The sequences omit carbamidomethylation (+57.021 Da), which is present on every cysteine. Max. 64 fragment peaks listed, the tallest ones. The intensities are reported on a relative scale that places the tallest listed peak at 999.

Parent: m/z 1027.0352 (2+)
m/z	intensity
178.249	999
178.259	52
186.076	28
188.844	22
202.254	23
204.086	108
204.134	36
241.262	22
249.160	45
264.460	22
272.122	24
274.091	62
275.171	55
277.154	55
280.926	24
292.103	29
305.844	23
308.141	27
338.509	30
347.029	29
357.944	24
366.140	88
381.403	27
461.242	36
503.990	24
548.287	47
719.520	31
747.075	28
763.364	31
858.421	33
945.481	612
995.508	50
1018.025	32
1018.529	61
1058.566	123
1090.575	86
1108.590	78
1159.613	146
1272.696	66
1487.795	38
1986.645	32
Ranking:
1. LYTTSSQLTLPATQCLAGK [99%]
Monoisotopic mass: 2052.0561 Da
Share of listed intensity explained: 47%
Bonds covered: 9 of 18
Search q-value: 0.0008
Source protein: Immunoglobulin heavy constant alpha 1 (IGHA1, P01876)
Termini: one end was not made by the enzyme
Identified fragments:
y2 204.134
a2 249.160
y3 275.171
b2 277.154
b4-H2O 461.242
y5 548.287
b7-H2O 763.364
y9 945.481
b9 995.508
parent-H2O++ 1018.025
parent-NH3++ 1018.529
y10 1058.566
b10-H2O 1090.575
b10 1108.590
y11 1159.613
y12 1272.696
y14 1487.795

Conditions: This sample is of Homo sapiens origin. The sample was digested using trypsin. Data were collected with HCD fragmentation on Orbitrap Fusion Lumos.